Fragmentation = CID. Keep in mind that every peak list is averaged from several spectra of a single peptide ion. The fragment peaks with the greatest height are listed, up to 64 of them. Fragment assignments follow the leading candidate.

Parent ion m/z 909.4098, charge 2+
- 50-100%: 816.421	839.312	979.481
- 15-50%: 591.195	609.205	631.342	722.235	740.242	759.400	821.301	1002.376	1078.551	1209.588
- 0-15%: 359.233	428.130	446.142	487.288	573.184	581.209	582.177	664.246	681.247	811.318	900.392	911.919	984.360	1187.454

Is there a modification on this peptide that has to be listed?
No.

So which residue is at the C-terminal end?
It is arginine (R).

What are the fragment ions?
y3 +IAR = 359.233 | y4 +Q = 487.288 | y6 +GS = 631.342 | y7 +Q = 759.400 | y8 +G = 816.421 | y9 +Y = 979.481 | y10 +V = 1078.551 | y11 +M = 1209.588 | b5 = 446.142 | b6 +Y = 609.205 | b7 +M = 740.242 | b8 +V = 839.312 | b9 +Y = 1002.376 | b11 +GQ = 1187.454 | b5-H2O = 428.130 | b6-H2O = 591.195 | b7-H2O = 722.235 | b8-H2O = 821.301 | b9-H2O = 984.360 | a6 = 581.209 | a8 = 811.318 | precursor-H2O++ = 900.392

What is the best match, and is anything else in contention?
- GTGDDYMVYGQGSQIAR (0.99)

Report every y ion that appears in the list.
y3, y4, y6, y7, y8, y9, y10 and y11.

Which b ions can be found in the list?
b5, b6, b7, b8, b9 and b11.